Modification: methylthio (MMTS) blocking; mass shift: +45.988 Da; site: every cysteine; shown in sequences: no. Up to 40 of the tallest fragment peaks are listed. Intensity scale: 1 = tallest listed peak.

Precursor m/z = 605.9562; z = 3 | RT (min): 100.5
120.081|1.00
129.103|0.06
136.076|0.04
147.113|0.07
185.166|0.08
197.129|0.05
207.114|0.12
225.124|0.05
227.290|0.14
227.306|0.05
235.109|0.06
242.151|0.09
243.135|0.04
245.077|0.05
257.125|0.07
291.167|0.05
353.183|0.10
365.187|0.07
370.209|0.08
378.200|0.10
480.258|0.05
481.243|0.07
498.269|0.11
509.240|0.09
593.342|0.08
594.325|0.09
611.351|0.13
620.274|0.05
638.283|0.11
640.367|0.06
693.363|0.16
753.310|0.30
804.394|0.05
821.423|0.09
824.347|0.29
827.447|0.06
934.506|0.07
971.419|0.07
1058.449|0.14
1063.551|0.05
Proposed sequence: QIQQLFSFADEMSGSK
Confidence in the match: 0.99
Other contenders: nothing close
Elemental formula: C79H122N20O27S
Monoisotopic mass: 1814.8509 Da
Explained intensity: 80%
Peaks accounted for: 147.11 [y(1)], 291.17 [y(3)], 378.20 [y(4)], 509.24 [y(5)], 638.28 [y(6)], 753.31 [y(7)], 824.35 [y(8)], 971.42 [y(9)], 1058.45 [y(10)], 242.15 [b(2)], 370.21 [b(3)], 498.27 [b(4)], 611.35 [b(5)], 1063.55 [b(9)], 129.10 [y(1)-H2O], 620.27 [y(6)-H2O], 225.12 [b(2)-NH3], 353.18 [b(3)-NH3], 480.26 [b(4)-H2O], 481.24 [b(4)-NH3], 593.34 [b(5)-H2O], 594.33 [b(5)-NH3], 827.45 [b(7)-H2O], 207.11 [int(FS-CO)], 235.11 [int(FS)], 245.08 [int(DE)], 257.13 [int(QQ)], 120.08 [immonium F]

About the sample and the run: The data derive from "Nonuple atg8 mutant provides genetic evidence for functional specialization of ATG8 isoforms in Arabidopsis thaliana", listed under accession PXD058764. Origin (species): Arabidopsis thaliana. The sample: strain: Col-0; material: seedlings, 7-day-old; extract: streptavidin pull-down of biotinylated proteins, on-bead trypsin digest. Protease: trypsin. Instrument: Orbitrap Exploris 480 (fragmentation by HCD).